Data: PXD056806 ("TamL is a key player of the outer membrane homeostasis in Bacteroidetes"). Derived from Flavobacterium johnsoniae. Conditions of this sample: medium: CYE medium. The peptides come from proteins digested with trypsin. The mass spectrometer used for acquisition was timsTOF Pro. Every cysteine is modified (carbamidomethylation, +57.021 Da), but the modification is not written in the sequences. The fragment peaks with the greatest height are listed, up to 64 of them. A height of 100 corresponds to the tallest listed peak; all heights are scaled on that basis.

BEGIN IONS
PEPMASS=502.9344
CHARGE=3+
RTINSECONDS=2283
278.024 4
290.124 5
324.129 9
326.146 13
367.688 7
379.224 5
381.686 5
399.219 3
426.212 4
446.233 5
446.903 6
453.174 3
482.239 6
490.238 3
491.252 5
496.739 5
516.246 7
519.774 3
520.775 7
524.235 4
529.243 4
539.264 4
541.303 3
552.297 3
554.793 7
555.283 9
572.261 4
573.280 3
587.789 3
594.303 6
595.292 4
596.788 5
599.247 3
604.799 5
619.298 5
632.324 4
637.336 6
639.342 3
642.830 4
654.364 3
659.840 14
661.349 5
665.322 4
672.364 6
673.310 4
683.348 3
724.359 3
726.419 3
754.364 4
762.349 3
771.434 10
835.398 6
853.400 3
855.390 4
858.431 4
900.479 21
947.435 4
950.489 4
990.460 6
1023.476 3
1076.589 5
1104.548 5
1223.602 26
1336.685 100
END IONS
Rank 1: GILDAHEVSTHISK
Estimated confidence: 99%
Modifications: none; Calculated mass: 1505.7838 Da; Precursor error: -1.6 ppm; Intensity explained: 50%; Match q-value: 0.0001; Measured neutral mass: 1505.781 Da
Assigned peaks: DAH internal = 324.129, STH internal = 326.146, b4+ = 399.219, y12+++ = 446.233, DAHE internal = 453.174, y10++ = 554.793, b12++ = 637.336, y6-H2O+ = 654.364, y12-H2O++ = 659.840, y6+ = 672.364, y7+ = 771.434, y8+ = 900.479, y11+ = 1223.602, y12+ = 1336.685